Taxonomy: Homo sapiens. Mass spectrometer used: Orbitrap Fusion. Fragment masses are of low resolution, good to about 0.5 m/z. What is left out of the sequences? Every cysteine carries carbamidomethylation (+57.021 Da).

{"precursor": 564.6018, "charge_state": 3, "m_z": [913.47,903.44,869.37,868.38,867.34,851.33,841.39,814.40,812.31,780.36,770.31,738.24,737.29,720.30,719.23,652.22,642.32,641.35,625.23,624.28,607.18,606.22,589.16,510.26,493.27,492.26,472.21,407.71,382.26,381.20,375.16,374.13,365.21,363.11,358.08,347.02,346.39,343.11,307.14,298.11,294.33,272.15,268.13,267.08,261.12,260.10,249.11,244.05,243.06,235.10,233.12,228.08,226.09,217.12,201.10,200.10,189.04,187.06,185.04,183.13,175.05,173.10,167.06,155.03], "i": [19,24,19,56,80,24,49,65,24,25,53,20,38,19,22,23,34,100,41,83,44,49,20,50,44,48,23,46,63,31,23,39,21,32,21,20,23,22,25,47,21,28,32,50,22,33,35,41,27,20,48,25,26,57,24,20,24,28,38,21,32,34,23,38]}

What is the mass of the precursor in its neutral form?
Applying (m/z − 1.00728) × 3 yields 1690.784 Da.

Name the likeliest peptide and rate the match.
EHNENLNAEMQNLK(+8.01)
Estimated probability: 0.99

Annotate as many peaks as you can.
155.03 (y(1)); 268.13 (y(2)); 382.26 (y(3)); 510.26 (y(4)); 641.35 (y(5)); 770.31 (y(6)); 841.39 (y(7)); 267.08 (b(2)); 381.20 (b(3)); 624.28 (b(5)); 737.29 (b(6)); 851.33 (b(7)); 365.21 (y(3)-NH3); 492.26 (y(4)-H2O); 249.11 (b(2)-H2O); 363.11 (b(3)-H2O); 606.22 (b(5)-H2O); 719.23 (b(6)-H2O); 625.23 (b(5) isotope); 642.32 (y(5) isotope); 738.24 (b(6) isotope)